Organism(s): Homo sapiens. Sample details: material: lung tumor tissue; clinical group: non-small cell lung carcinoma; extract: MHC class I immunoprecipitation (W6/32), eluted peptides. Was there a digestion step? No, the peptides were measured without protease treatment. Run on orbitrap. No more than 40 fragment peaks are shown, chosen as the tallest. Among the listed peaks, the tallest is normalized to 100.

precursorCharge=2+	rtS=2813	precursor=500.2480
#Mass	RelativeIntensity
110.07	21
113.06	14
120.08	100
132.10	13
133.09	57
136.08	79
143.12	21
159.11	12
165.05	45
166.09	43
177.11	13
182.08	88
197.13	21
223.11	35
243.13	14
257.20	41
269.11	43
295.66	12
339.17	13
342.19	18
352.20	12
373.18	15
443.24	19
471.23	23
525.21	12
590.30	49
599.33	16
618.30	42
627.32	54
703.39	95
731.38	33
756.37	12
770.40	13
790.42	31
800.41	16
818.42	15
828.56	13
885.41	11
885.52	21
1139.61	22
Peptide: GQREFLSY - 0.99
PTMs: none; Precursor mass error: -0.7 ppm; Matched intensity: 53%; Bond coverage: 5 of 7; Source protein: NEDD4-binding protein 3 (N4BP3, O15049); Organism: Homo sapiens; Neutral mass: 998.481 Da
Peaks accounted for: Imm-F = 120.08; a_6 = 703.39; y_1 = 182.08; Imm-Y = 136.08; a_5 = 590.30; y_2 = 269.11; b_5 = 618.30; b_6 = 731.38; a_7 = 790.42; b_4 = 471.23; a_4 = 443.24; b_3 = 342.19; b_7-H2O = 800.41; b_7 = 818.42